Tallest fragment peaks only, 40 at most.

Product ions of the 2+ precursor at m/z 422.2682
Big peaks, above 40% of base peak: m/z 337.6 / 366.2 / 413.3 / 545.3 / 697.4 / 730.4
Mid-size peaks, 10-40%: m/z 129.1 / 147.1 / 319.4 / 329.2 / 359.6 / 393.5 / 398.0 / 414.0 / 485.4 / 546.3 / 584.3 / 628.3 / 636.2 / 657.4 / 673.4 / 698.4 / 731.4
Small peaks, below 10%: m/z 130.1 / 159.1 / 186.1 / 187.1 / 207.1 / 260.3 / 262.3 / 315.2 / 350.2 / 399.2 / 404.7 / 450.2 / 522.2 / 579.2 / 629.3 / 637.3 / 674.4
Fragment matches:
| m/z | ion |
|---|---|
| 366.2 | y7++ |
| 545.3 | y5 |
| 730.4 | y7 |
| 337.6 | y6++ |
| 697.4 | b7 |
| 413.3 | precursor-H2O++ |
| 673.4 | y6 |
| 731.4 | y7 iso1 |
| 584.3 | b6 |
| 546.3 | y5 iso1 |
| 698.4 | b7 iso1 |
| 129.1 | y1-H2O |
| 147.1 | y1 |
| 485.4 | b5 |
| 674.4 | y6 iso1 |
| 260.3 | y2 |
Likeliest peptide: IGKGEVIK, probability 0.99
Modified residues: none
Formula: C38H70N10O11
Bonds covered: 6 of 7
From protein: peptidylprolyl isomerase (BEMITA_LOCUS6613, A0A9P0AAH7)
Protein positions: 51-58
Species: Bemisia tabaci
Order not shown by the fragments: G4-E5

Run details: Sample organism: Bemisia tabaci. Sample conditions: material: whole adult insects; medium: cotton seedlings. Digestion was done with trypsin. Analysis was carried out on LTQ Orbitrap Velos. Fragment tolerance: 0.5 m/z.